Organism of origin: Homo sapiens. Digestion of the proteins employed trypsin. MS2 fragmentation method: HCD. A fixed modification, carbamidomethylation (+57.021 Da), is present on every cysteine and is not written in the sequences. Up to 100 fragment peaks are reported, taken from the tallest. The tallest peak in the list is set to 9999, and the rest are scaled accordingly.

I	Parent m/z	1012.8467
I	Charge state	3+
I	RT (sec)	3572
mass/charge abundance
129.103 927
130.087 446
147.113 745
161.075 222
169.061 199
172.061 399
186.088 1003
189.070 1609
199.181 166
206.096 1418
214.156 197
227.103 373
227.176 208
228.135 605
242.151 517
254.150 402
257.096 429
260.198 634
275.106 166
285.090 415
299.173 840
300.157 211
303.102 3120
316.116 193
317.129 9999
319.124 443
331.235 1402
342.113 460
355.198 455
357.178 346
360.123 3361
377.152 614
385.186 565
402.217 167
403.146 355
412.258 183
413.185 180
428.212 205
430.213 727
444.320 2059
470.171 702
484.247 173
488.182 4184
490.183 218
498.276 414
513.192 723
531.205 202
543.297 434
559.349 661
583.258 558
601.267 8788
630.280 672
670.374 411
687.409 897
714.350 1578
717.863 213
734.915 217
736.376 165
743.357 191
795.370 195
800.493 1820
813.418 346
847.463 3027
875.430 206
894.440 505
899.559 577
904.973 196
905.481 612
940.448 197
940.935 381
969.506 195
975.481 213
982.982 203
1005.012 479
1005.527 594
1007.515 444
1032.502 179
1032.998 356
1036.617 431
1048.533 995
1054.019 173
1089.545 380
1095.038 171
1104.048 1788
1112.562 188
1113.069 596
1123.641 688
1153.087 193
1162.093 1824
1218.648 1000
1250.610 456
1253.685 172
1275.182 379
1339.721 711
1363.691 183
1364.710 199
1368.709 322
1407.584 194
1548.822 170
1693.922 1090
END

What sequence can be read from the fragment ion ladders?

The precursor at m/z 1012.8467, charge 3+, has a neutral mass of 3035.518 Da.

Take water plus a proton (19.018) as the start and read the y series from the C-terminus:
y1 147.113: +128.095 = K
y2 260.198: +113.085 = L/I
y3 331.235: +71.037 = A
y4 444.320: +113.085 = L/I
y5 559.349: +115.029 = D
y6 687.409: +128.060 = Q
y7 800.493: +113.084 = L/I
y8 899.559: +99.066 = V
y9 1036.617: +137.058 = H
y10 1123.641: +87.024 = S
y12 1339.721: +216.080 = a gap consistent with D + T, or E + S
y? 1693.922: +354.201 = a gap that this step does not resolve
Gap between the last y ion and the whole peptide (MH+): 1342.60 = a gap that this step does not resolve

b-ion ladder, read starting at the N-terminus, from a single proton (1.007):
b? 172.061: +171.054 = a gap consistent with G + N
b? 303.102: +131.041 = M
b? 360.123: +57.021 = G
b? 488.182: +128.059 = Q
b? 601.267: +113.085 = L/I
b? 714.350: +113.083 = L/I
b? 813.418: +99.068 = V

Given the precursor mass, the b ion at 813.418 and the y ion at 1693.922 break bonds that are 530.19 apart: a gap that this step does not resolve

So far the sequence reads {171.054}MGQLLV{530.19}{354.201}{216.080}SHVLQDLALK, with masses in place of the unread parts. L is written for L/I.

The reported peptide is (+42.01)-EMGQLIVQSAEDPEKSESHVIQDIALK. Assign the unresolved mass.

171.054: (+42.01)-E, 171.053 by calculation
530.19: QSAED, 530.197 by calculation
354.201: PEK, 354.190 by calculation
216.080: SE, 216.075 by calculation
The whole peptide comes to 3035.512 Da, against 3035.518 measured.

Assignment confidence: near certain, 99%
Peaks accounted for: 147.113 (y1), 260.198 (y2), 331.235 (y3), 444.320 (y4), 559.349 (y5), 687.409 (y6), 800.493 (y7), 899.559 (y8), 1036.617 (y9), 1123.641 (y10), 1339.721 (y12), 1693.922 (y15), 847.463 (y15(2+)), 904.973 (y16(2+)), 969.506 (y17(2+)), 1005.012 (y18(2+)), 1048.533 (y19(2+)), 1112.562 (y20(2+)), 1162.093 (y21(2+)), 1218.648 (y22(2+)), 1275.182 (y23(2+)), 172.061 (b1), 303.102 (b2), 360.123 (b3), 488.182 (b4), 601.267 (b5), 714.350 (b6), 813.418 (b7), 129.103 (y1-H2O), 130.087 (y1-NH3), 1104.048 (y20-NH3(2+)), 1153.087 (y21-H2O(2+)), 285.090 (b2-H2O), 342.113 (b3-H2O), 470.171 (b4-H2O), 583.258 (b5-H2O), 275.106 (a2), 161.075 (int. MG-CO), 186.088 (int. GQ), 189.070 (int. MG), 199.181 (int. LI-CO), 214.156 (int. QL-CO), 227.103 (int. PE), 227.176 (int. LI), 228.135 (int. VQ), 242.151 (int. QL), 299.173 (int. GQL), 300.157 (int. DIA), 316.116 (int. AED), 317.129 (int. MGQ), 355.198 (int. PEK), 357.178 (int. IQD), 403.146 (int. SAED), 412.258 (int. GQLI), 428.212 (int. QDIA), 430.213 (int. MGQL)